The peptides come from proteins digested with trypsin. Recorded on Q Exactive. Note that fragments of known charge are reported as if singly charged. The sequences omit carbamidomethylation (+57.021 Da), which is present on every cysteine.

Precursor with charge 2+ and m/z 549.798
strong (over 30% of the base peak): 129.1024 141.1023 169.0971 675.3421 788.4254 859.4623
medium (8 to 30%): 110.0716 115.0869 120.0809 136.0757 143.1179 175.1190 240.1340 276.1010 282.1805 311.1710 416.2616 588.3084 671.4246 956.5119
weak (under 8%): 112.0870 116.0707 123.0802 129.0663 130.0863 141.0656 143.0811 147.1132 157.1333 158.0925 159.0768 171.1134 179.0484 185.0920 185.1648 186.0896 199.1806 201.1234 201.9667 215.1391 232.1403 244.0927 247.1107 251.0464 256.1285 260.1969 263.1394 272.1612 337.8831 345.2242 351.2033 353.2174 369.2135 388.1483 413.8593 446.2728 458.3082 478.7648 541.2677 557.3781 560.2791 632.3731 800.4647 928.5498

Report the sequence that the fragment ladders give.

Precursor (2+) at m/z 549.798: neutral mass 1097.581 Da.

y series, C-terminal residue first, counted from water plus a proton (19.018):
y1 175.1190: +156.1012 = R
y3 416.2616: +241.1426 = a gap consistent with L/I + Q
y5 588.3084: +172.0468 = a gap consistent with D + G
y6 675.3421: +87.0337 = S
y7 788.4254: +113.0833 = L/I
y8 859.4623: +71.0369 = A
y9 956.5119: +97.0496 = P
Delta (MH+ - last y): 142.08 = tentatively A + A

b series read N-terminus first; origin at a proton (1.007):
b2 143.0811: +142.0738 = tentatively A + A
b3 240.1340: +97.0529 = P
b4 311.1710: +71.0370 = A

What the steps support is [142.0738]PALS[172.0468][241.1426]R; they leave the rest open. L = Leu or Ile.

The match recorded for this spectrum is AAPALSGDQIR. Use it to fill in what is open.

- AA: calculated 142.074, observed 142.0738
- GD: calculated 172.048, observed 172.0468
- QI: calculated 241.143, observed 241.1426
Peptide mass: 1097.583 Da (calculated).

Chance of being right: 0.99
Annotated peaks: 175.12 is y1, 416.26 is y3, 588.31 is y5, 675.34 is y6, 788.43 is y7, 859.46 is y8, 956.51 is y9, 478.76 is y9(2+), 143.08 is b2, 240.13 is b3, 311.17 is b4, 158.09 is y1-17, 115.09 is a2, 141.10 is AP-28 internal, 169.10 is AP internal, 201.12 is LS internal, 244.09 is DQ internal, 272.16 is ALS internal, 282.18 is PAL internal, 353.22 is APAL internal, 369.21 is PALS internal, 388.15 is SGDQ internal, 112.09 is imm(R-17)